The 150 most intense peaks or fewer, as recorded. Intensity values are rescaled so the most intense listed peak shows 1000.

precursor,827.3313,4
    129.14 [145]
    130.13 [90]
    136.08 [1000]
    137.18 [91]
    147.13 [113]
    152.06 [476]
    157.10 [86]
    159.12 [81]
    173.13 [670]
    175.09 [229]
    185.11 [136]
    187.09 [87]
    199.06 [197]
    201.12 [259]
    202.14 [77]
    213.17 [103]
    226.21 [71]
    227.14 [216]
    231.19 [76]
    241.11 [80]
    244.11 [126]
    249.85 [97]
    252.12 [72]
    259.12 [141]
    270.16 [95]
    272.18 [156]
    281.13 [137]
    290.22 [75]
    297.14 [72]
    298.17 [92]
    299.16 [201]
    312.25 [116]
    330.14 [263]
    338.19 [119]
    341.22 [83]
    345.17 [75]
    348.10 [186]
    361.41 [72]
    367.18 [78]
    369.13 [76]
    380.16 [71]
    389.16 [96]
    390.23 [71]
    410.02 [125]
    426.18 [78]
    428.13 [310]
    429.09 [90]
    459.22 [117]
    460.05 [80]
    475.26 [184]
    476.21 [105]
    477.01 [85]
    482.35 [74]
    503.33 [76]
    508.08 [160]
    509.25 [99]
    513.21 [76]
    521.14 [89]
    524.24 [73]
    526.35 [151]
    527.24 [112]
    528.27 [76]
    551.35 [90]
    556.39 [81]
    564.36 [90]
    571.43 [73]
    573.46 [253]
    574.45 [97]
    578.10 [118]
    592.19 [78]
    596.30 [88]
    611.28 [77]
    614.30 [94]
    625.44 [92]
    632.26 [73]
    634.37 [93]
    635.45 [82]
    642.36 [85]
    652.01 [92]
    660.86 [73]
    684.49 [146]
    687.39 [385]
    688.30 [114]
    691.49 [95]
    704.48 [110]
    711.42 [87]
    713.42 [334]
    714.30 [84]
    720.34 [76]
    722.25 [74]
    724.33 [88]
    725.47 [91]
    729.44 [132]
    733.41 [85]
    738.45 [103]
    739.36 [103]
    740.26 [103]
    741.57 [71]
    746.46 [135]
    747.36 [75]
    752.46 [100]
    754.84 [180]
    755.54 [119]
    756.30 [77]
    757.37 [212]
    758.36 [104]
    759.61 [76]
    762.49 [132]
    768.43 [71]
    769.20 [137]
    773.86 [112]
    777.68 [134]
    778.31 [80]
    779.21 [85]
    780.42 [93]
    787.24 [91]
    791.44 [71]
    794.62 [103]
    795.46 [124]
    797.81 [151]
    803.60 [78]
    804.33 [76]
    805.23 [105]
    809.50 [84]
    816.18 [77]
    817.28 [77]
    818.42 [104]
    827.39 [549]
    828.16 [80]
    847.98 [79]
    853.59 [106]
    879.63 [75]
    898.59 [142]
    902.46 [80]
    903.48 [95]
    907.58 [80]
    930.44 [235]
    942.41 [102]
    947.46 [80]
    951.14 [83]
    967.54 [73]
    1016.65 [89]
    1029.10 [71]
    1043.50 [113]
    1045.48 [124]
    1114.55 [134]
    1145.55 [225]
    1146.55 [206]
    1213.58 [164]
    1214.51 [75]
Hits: {"TVEEPSNPEASSSTSVT(ph)PDVS(ph)DNEPDHYR": 0.55, "TVEEPSNPEAS(ph)SSTSVTPDVS(ph)DNEPDHYR": 0.15, "TVEEPSNPEASSSTS(ph)VTPDVS(ph)DNEPDHYR": 0.05, "TVEEPSNPEASS(ph)STSVTPDVS(ph)DNEPDHYR": 0.05}
Measured neutral mass: 3305.296 Da
Peaks accounted for, assuming the first:
* 175.09 = y1
* 338.19 = y2
* 475.26 = y3
* 687.39 = y5
* 930.44 = y7
* 1045.48 = y8
* 902.46 = y14++
* 201.12 = b2
* 330.14 = b3
* 459.22 = b4
* 757.37 = b7
* 752.46 = b15++
* 157.10 = y1-H2O
* 1114.55 = y9-H3PO4
* 1213.58 = y10-H3PO4
* 713.42 = y12-H3PO4++
* 947.46 = y16-H3PO4++
* 739.36 = b7-H2O
* 173.13 = a2
* 136.08 = immonium Y
* 688.30 = y5 isotope
* 758.36 = b7 isotope
* 1214.51 = y10-H3PO4 isotope

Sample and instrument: The specimen is from Mus musculus. The mass spectrometer used for acquisition was Orbitrap Fusion Lumos. The fragment scans are low resolution (about ±0.5 m/z).